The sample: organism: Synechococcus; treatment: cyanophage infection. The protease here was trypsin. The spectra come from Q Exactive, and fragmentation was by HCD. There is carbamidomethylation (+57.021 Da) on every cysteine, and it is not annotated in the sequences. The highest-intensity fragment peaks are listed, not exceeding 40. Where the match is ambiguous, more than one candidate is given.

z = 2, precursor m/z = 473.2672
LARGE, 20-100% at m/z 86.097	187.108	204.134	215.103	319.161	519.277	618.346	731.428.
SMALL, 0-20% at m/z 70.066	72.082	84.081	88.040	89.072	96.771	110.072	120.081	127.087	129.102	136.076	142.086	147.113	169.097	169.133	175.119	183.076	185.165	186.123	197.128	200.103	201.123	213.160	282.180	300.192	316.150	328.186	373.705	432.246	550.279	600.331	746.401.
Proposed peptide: DVIVSIDGK
Reliability: 0.99
Calculated monoisotopic mass: 944.5179 Da | Error: +2.1 ppm | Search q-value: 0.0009 | Precursor neutral mass: 944.520 Da | Order taken from the database: D1-V2
Fragment ions:
m/z 72.082: imm. V
m/z 84.081: imm. K-NH3
m/z 86.097: imm. L/I
m/z 88.040: a1
m/z 129.102: y1-H2O
m/z 147.113: y1
m/z 185.165: VI-CO internal
m/z 186.123: y2-H2O
m/z 187.108: a2
m/z 201.123: SI internal
m/z 204.134: y2
m/z 213.160: VI internal
m/z 215.103: b2
m/z 300.192: a3
m/z 316.150: SID internal
m/z 319.161: y3
m/z 328.186: b3
m/z 432.246: y4
m/z 519.277: y5
m/z 600.331: y6-H2O
m/z 618.346: y6
m/z 731.428: y7